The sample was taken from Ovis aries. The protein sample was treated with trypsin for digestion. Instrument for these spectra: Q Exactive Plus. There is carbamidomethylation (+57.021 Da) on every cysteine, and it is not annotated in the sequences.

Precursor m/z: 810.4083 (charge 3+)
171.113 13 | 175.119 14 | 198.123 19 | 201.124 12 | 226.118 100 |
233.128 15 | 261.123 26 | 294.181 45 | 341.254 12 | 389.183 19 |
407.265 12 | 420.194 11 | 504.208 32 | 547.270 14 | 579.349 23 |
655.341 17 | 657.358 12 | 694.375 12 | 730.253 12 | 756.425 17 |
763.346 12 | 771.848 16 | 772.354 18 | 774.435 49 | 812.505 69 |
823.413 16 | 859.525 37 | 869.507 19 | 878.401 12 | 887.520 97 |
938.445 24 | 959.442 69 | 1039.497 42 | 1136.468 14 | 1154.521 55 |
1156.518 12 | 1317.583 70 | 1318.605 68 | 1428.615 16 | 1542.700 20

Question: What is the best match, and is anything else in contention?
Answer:
* KIVSTTSGIPQYDTDEDTAIFK - firm, 99%

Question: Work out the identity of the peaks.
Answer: 226.118 -> internal PQ | 887.520 -> b9+ | 1317.583 -> y11+ | 1154.521 -> y10+ | 774.435 -> b8+ | 294.181 -> y2+ | 1039.497 -> y9+ | 859.525 -> a9+ | 504.208 -> internal PQYD | 938.445 -> y8+ | 579.349 -> y5+ | 1542.700 -> y13+ | 869.507 -> b9-H2O+ | 198.123 -> internal PQ-CO | 389.183 -> internal PQY | 772.354 -> y13++ M+1 | 756.425 -> b8-H2O+ | 771.848 -> y13++ | 823.413 -> y7+ | 1428.615 -> y12-NH3+ | 171.113 -> internal GI | 694.375 -> y6+ | 407.265 -> y3+ | 341.254 -> b3+